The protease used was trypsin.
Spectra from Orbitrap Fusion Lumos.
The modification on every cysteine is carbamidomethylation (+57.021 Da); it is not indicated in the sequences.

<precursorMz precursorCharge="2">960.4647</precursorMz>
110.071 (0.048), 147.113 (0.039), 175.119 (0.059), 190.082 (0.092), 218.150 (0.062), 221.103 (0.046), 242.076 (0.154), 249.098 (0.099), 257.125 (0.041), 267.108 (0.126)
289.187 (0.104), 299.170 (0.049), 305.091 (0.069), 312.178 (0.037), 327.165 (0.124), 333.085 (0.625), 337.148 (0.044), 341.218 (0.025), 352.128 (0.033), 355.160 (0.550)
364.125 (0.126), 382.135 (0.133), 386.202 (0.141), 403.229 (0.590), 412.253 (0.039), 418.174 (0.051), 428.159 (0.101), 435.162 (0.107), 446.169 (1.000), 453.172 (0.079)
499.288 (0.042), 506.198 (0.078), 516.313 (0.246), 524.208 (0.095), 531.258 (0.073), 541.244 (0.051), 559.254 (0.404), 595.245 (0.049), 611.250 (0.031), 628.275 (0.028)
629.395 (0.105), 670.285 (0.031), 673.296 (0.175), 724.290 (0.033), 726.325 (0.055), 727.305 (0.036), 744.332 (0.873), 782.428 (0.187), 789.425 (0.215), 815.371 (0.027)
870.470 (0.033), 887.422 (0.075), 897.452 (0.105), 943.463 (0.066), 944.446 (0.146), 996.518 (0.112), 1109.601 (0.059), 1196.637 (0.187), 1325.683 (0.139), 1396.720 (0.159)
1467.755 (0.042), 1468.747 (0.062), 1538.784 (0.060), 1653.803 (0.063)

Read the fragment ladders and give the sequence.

The precursor's neutral mass is 1918.915 Da, given m/z 960.4647 and charge 2+.

y ladder, starting at 19.018 for water plus a proton, read from the C-terminus:
y1 175.119: +156.101 = R
y2 312.178: +137.059 = H
y? 782.428: +470.250 = unidentified residues
y? 897.452: +115.024 = D
y? 996.518: +99.066 = V
y? 1109.601: +113.083 = L/I
y? 1196.637: +87.036 = S
y? 1325.683: +129.046 = E
y? 1396.720: +71.037 = A
y? 1467.755: +71.035 = A
y? 1538.784: +71.029 = A
y? 1653.803: +115.019 = D
What remains between the final y ion and the whole peptide (MH+)? 266.12 = a gap that fits E + H (order open)

b series from the N-terminal end, starting value H+ (1.007):
b2 267.108: +266.101 = a gap that fits E + H (order open)
b3 382.135: +115.027 = D
b4 453.172: +71.037 = A
b5 524.208: +71.036 = A
b6 595.245: +71.037 = A
b7 724.290: +129.045 = E

Putting the steps together: {266.101}DAAAESLVD{470.250}HR. This is not a full sequence. L = Leu or Ile.

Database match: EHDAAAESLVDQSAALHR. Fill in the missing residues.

266.101 = EH (calculated 266.102)
470.250 = QSAAL (calculated 470.249)
Peptide mass: 1918.913 Da (calculated).

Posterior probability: 99%
Fragment ions: 110.071 [imm. H], 175.119 [y1], 249.098 [b2-H2O], 267.108 [b2], 312.178 [y2], 364.125 [b3-H2O], 382.135 [b3], 435.162 [b4-H2O], 453.172 [b4], 506.198 [b5-H2O], 524.208 [b5], 595.245 [b6], 724.290 [b7], 782.428 [y7], 887.422 [y17-NH3²⁺], 897.452 [y8], 996.518 [y9], 1109.601 [y10], 1196.637 [y11], 1325.683 [y12], 1396.720 [y13], 1467.755 [y14], 1468.747 [y14 13C], 1538.784 [y15], 1653.803 [y16]